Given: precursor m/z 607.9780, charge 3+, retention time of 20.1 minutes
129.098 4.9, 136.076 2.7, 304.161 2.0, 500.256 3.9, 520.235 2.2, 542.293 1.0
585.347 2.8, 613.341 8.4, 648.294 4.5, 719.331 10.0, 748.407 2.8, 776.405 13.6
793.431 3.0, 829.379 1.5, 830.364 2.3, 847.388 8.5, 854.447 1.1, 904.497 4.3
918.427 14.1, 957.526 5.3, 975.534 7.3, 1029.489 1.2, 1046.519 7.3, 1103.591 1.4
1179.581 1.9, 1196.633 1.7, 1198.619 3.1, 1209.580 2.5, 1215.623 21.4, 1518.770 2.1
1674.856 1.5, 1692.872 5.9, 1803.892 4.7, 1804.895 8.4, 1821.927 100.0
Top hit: RNTQIYKAQAQTDRE [99%]
Formula: C75H124N26O27
Theoretical neutral mass: 1820.9129 Da
Mass error: -0.4 ppm
Share of listed intensity explained: 79%
Cleavages seen: 10 of 14
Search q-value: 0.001
Protein: HLA class I histocompatibility antigen, B alpha chain (HLA-B, P01889)
Protein positions: 86-100
Organism: Homo sapiens
Stretches of unproven order: R1-Q4, T12-D13
Ions assigned:
ion	m/z
precursor	1821.927
y8	918.427
b6	776.405
y6	719.331
y7	847.388
b5	613.341
b8	975.534
y9	1046.519
b8-H2O	957.526
y5	648.294
b7	904.497
b4	500.256
a6	748.407
a5	585.347
imm(Y)	136.076
y10	1209.580
y7-NH3	830.364
y4	520.235
b13	1518.770
y2	304.161
y7-H2O	829.379
b14	1674.856
b9	1103.591
y9-NH3	1029.489

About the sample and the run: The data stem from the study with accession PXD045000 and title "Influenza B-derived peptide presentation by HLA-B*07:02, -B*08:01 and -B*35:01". Organism of origin: Homo sapiens. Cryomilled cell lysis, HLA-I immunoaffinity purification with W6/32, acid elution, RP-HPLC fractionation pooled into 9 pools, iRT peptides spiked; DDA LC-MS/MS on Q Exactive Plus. Sample conditions: strain: C1R.B*07:02; material: B-lymphoblastoid cells; genotype: transfected with HLA-B*07:02; treatment: uninfected; extract: HLA class I peptides immunopurified with W6/32 antibody; fraction: pool 6. No enzymatic digestion preceded the measurement of these peptides.